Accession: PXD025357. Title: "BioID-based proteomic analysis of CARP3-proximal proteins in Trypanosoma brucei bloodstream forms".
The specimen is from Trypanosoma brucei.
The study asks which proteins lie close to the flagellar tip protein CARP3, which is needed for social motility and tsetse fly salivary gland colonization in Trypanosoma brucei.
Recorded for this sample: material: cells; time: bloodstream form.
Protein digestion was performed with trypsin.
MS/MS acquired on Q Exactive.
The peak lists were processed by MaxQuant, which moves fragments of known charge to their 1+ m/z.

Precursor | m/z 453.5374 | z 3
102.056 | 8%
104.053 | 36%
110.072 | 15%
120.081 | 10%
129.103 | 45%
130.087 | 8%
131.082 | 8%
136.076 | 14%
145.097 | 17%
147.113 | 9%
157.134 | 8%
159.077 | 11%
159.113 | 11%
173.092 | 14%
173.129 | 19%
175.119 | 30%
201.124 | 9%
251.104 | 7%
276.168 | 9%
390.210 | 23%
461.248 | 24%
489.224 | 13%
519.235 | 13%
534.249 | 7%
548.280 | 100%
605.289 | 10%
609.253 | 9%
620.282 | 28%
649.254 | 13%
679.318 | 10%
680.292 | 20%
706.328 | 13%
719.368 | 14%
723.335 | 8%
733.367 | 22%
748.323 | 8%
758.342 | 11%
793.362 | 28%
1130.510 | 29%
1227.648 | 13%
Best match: SKDYDAMSANTR 0.99
Molecular formula: C54H87N17O22S | Precursor error: -2.1 ppm | Matched intensity: 39% | Source protein: RuvB-like helicase (Tb04.29M18.640, Q583J3) | Location: 213-224 | Measured neutral mass: 1357.590 Da
Explained peaks:
104.053	imm. M
136.076	imm. Y
175.119	y1
276.168	y2
390.210	y3
461.248	y4
548.280	y5
609.253	b5
679.318	y6
680.292	b6